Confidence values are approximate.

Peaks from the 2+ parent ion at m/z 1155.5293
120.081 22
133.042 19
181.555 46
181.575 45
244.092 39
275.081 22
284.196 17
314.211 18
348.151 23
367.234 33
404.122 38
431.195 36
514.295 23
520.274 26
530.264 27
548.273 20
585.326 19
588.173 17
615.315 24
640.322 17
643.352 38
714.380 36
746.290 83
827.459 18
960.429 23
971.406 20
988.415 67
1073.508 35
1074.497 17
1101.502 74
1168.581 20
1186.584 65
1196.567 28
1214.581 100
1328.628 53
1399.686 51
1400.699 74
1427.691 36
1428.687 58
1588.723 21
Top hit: ERGQC(cam)DLELINVC(cam)NENSLF
Probability: 0.90
Precursor error: +1.0 ppm; Explained intensity: 47%; Backbone bonds with an ion: 6 of 18; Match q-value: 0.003; Protein match: Clathrin heavy chain 1 (CLTC, Q00610); Residues: 922-940; Organism: Homo sapiens; Precursor neutral mass: 2309.044 Da; Order taken from the database: E1-D6, L7-E8, C13-F19
Marked peaks:
b6: 746.290
b8: 988.415
b9: 1101.502
b10: 1214.581
b11: 1328.628
b12: 1427.691
b10-H2O: 1196.567
a9: 1073.508
a10: 1186.584
internal-QC(cam)D: 404.122
imm. F: 120.081
imm. C(cam): 133.042
b12 iso1: 1428.687

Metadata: The sample material stems from Homo sapiens. The protease used was chymotrypsin. The instrument was Orbitrap Eclipse, and the fragmentation method was HCD.